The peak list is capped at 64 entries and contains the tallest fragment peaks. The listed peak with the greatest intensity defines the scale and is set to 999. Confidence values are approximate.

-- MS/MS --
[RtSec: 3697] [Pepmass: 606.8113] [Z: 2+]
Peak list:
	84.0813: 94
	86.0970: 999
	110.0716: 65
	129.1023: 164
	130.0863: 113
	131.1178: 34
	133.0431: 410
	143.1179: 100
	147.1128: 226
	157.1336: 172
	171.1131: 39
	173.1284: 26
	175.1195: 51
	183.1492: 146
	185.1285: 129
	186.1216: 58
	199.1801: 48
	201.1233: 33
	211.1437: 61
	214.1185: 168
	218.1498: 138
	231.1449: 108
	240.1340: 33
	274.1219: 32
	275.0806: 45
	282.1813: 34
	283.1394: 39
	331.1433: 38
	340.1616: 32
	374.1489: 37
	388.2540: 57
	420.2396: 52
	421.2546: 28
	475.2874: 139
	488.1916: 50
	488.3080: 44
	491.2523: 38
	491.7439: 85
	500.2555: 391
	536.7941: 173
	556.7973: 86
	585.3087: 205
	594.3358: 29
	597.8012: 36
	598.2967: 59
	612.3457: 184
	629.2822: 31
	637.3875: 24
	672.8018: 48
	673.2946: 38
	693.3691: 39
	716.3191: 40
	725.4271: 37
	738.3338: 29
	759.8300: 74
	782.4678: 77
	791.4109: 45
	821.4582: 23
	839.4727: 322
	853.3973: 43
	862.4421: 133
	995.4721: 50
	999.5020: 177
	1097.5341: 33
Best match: (+43.01)-GLC(+57.02)GGIHSGLAK 85% / something else 15%
Error: -0.0 ppm
Precursor neutral mass: 1211.608 Da
Stretches of unproven order: G9-L10
Fragment matches:
m/z 84.0813: Imm-K-NH3
m/z 86.0970: Imm-L/I
m/z 110.0716: Imm-H
m/z 129.1023: y1-H2O
m/z 130.0863: y1-NH3
m/z 133.0431: Imm-C(cam)
m/z 143.1179: internal GI-CO
m/z 147.1128: y1
m/z 157.1336: internal LA-CO
m/z 171.1131: internal GI
m/z 185.1285: internal LA
m/z 186.1216: a2
m/z 201.1233: y2-NH3
m/z 214.1185: b2
m/z 218.1498: y2
m/z 274.1219: internal LC(+57.02)
m/z 275.0806: internal C(+57.02)GG
m/z 331.1433: internal LC(+57.02)G
m/z 374.1489: b3
m/z 388.2540: y4
m/z 420.2396: y9++
m/z 475.2874: y5
m/z 488.1916: b5
m/z 491.2523: y10-H2O++
m/z 491.7439: y10-NH3++
m/z 500.2555: y10++
m/z 556.7973: y11++
m/z 594.3358: y6-H2O
m/z 597.8012: prec-H2O++
m/z 598.2967: prec-NH3++
m/z 612.3457: y6
m/z 725.4271: y7
m/z 738.3338: b7
m/z 821.4582: y9-H2O
m/z 839.4727: y9
m/z 995.4721: b10
m/z 999.5020: y10

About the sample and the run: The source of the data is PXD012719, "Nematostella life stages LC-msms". The sample was taken from Nematostella vectensis. The peptides come from proteins digested with trypsin. MS2 spectra: HCD, acquired on Q Exactive.